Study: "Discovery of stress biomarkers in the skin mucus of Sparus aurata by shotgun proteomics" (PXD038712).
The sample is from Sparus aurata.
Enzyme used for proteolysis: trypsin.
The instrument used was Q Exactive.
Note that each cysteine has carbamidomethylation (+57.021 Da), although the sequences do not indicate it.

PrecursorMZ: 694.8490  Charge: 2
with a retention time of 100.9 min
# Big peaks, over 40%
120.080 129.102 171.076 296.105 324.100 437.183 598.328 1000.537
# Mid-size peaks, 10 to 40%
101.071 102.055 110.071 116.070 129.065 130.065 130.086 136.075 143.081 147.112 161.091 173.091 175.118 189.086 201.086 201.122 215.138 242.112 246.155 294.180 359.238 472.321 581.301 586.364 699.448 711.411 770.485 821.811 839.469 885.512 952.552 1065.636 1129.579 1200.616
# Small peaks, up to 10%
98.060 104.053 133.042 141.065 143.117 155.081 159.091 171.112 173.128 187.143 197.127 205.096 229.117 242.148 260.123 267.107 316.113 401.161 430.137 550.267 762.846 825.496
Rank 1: STAEDDALNLIAR, 90%
Mods: none; Chemical formula: C57H97N17O23; Theoretical neutral mass: 1387.6943 Da; Bonds covered: 11 of 12; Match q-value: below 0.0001; Neutral mass: 1387.683 Da
What each peak is: 102.055 = immonium E | 161.091 = a(2) | 171.076 = b(2)-H2O | 175.118 = y(1) | 189.086 = b(2) | 242.112 = b(3)-H2O | 246.155 = y(2) | 260.123 = b(3) | 316.113 = internal AED | 359.238 = y(3) | 472.321 = y(4) | 586.364 = y(5) | 699.448 = y(6) | 770.485 = y(7) | 885.512 = y(8) | 1000.537 = y(9) | 1129.579 = y(10) | 1200.616 = y(11)